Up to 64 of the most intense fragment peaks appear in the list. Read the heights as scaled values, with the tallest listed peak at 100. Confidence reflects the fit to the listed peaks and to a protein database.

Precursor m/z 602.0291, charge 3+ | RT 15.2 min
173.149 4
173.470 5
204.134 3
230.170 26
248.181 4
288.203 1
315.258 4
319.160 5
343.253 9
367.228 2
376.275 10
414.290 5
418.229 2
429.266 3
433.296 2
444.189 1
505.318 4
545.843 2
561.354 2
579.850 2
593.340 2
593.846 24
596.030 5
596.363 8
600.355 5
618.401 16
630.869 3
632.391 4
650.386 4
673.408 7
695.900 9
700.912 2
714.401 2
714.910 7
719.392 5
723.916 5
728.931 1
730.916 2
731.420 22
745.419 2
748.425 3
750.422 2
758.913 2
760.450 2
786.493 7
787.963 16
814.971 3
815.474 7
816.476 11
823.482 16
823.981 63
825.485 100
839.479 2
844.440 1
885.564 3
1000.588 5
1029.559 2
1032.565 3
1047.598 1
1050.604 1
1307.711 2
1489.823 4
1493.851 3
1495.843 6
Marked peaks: 376.275 y1; 505.318 y2; 618.401 y3; 545.843 y5(2+); 695.900 y8(2+); 731.420 y9(2+); 343.253 b1; 414.290 b2; 600.355 b4; 714.401 b5; 593.846 b7(2+); 650.386 b8(2+); 714.910 b9(2+); 315.258 a1; 596.030 prec-H2O(3+); 230.170 cleaved tag; 596.363 prec-H2O(3+) 13C
Call: (tmt)-LAGENK(tmt)DLEK(tmt)
How sure: 99%
Also possible: -
Theoretical neutral mass: 1803.0710 Da
Precursor mass error: -3.1 ppm
Share of listed intensity explained: 32%
Source protein: DUF1748-domain-containing protein (CTHT_0017870, G0S2N5)
Residues: 47-56
Neutral mass: 1803.065 Da

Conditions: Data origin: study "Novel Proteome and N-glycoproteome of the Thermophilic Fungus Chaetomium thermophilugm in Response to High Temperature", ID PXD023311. Material from Thermochaetoides thermophila was analysed. The sample: strain: CGMCC 3.17990; material: mycelium; medium: CCM medium; time: 3 days growth; temperature: 30, 50 and 55 °C mixed in one TMT set; fraction: 15. Proteins were subjected to digestion with trypsin. The measurements used Q Exactive Plus as the mass spectrometer and HCD for fragmentation.